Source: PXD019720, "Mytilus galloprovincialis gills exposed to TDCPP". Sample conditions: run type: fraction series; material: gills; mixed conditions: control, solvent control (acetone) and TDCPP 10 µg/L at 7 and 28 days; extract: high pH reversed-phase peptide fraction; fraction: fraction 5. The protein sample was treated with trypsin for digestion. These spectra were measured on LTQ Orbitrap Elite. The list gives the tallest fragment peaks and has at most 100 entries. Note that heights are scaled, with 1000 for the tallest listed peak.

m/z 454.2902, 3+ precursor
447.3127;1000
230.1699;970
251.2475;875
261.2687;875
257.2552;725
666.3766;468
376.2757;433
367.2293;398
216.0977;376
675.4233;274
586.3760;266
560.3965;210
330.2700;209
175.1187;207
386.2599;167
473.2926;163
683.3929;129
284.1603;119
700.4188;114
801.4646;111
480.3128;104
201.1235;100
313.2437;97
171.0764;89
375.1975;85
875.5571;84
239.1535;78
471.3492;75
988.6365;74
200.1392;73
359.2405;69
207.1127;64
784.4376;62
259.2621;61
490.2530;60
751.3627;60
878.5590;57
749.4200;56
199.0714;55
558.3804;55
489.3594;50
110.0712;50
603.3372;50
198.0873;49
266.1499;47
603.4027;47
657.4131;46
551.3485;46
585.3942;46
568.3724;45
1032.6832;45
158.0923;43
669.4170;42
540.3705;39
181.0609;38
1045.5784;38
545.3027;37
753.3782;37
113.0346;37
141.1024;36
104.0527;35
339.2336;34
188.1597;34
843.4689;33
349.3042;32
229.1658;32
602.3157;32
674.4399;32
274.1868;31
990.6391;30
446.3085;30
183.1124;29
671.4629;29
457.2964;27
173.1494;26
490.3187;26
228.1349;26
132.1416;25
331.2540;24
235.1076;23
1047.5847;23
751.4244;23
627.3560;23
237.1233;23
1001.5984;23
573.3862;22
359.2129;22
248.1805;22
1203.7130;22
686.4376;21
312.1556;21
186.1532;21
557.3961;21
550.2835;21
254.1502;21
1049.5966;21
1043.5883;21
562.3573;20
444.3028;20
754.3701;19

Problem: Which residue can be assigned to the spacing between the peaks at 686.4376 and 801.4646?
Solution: Delta = 115.0270; match: aspartate (D) (residue mass 115.0269).

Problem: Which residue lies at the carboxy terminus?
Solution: K, that is, lysine.

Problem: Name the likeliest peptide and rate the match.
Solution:
- TNLK[TMT6plex]DIAK[TMT6plex] (very high, 99%)

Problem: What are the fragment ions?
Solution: 376.28 -> y1, 447.31 -> y2, 560.40 -> y3, 675.42 -> y4, 1032.68 -> y5, 573.39 -> y6++, 216.10 -> b2, 686.44 -> b4, 801.46 -> b5, 657.41 -> y4-H2O, 198.09 -> b2-H2O, 199.07 -> b2-NH3, 312.16 -> b3-NH3, 669.42 -> b4-NH3, 784.44 -> b5-NH3, 585.39 -> NLK[TMT6plex] internal, 586.38 -> LK[TMT6plex]D internal, 700.42 -> NLK[TMT6plex]D internal, 230.17 -> whole tag